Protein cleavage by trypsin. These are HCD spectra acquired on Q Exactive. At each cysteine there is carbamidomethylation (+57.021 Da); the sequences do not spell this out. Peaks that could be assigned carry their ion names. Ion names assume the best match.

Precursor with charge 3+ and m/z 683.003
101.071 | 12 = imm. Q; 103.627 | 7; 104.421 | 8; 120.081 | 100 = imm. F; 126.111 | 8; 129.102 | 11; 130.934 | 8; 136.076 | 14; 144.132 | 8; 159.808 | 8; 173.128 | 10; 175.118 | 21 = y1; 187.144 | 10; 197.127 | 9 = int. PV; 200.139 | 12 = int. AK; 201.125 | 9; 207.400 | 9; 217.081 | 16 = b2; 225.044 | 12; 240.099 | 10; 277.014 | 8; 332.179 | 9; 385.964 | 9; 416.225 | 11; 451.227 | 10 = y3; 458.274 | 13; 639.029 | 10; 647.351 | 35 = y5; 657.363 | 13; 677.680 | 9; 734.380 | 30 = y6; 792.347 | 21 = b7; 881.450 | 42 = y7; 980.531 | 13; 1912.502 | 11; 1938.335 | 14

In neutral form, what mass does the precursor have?
2045.987 Da; that is (m/z − 1.00728) times 3.

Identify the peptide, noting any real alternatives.
1. SEAKDNFFQVFSPVFER, 99%

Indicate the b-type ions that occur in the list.
b2 and b7.

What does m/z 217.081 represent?
Identity of m/z 217.081: b2 - the first 2 residues (SE), charge 1+.